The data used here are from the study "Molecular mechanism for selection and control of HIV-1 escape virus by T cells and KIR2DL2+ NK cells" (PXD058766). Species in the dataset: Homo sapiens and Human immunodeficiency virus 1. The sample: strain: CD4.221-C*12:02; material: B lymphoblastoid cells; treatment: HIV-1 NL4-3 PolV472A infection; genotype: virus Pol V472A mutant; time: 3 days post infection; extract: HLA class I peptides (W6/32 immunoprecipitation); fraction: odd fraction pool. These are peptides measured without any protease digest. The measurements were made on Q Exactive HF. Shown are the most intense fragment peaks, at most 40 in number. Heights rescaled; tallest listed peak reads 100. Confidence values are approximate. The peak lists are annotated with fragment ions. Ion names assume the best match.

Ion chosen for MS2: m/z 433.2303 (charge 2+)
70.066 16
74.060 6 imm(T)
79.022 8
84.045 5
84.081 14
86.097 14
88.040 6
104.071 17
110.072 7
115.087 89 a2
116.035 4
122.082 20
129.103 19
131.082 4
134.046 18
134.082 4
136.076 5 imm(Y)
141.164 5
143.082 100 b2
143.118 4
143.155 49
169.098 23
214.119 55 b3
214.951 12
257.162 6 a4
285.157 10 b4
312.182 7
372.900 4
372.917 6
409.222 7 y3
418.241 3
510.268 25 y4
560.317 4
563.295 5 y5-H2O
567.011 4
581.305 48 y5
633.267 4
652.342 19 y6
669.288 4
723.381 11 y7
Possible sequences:
1. AAAAATARY 0.99
Share of listed intensity explained: 58%; Cleavages seen: 5 of 8; Protein match: Eomesodermin homolog (EOMES, O95936)